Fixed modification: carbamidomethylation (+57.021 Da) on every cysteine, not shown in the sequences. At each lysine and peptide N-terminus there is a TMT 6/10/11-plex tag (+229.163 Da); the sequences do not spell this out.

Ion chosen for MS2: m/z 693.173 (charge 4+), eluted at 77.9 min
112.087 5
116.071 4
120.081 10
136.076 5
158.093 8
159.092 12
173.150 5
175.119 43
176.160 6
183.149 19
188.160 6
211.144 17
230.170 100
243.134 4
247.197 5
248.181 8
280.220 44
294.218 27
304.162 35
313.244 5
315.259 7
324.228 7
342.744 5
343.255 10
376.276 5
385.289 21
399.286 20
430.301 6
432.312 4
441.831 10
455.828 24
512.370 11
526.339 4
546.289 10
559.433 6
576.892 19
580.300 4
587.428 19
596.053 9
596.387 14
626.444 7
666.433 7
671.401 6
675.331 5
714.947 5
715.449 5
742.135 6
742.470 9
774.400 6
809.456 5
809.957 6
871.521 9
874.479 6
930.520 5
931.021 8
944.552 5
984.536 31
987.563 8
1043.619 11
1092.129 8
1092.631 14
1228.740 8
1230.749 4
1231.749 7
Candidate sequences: {"KPILLEFEKPLVELEER": "near certain"}
PTMs: only the fixed ones
Calculated monoisotopic mass: 2768.6660 Da
Matched intensity: 68%
Cleavages seen: 13 of 16
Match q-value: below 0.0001
Protein match: Acetyl-coenzyme A carboxylase carboxyl transferase subunit alpha (accA, Q54766)
Position in protein: 8-24
Measured neutral mass: 2768.663 Da
Explained peaks: R-NH3 immonium (112.087); F immonium (120.081); y1-NH3 (158.093); y1 (175.119); int PI-CO (183.149); int PI (211.144); tag ion (230.170); int LE (243.134); b1²⁺ (294.218); y2 (304.162); int PIL (324.228); b2²⁺ (342.744); b3²⁺ (399.286); b4²⁺ (455.828); b5²⁺ (512.370); y4 (546.289); a1 (559.433); b6²⁺ (576.892); b1 (587.428); b9³⁺ (596.053); b9³⁺ 13C (596.387); y9²⁺ (671.401); y5 (675.331); b8²⁺ (714.947); b8²⁺ 13C (715.449); b13³⁺ (742.135); b13³⁺ 13C (742.470); y6 (774.400); y11²⁺ (809.456); y11²⁺ 13C (809.957); y13²⁺ (930.520); y13²⁺ 13C (931.021); y8 (984.536); y16²⁺ (1092.129); y16²⁺ 13C (1092.631)

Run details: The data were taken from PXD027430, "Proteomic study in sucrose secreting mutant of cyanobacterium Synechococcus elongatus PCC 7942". The sample was obtained from Synechococcus elongatus PCC 7942 = FACHB-805. Sample details: strain: PCC 7942. enzyme=trypsin. Note that the instrument was Q Exactive HF.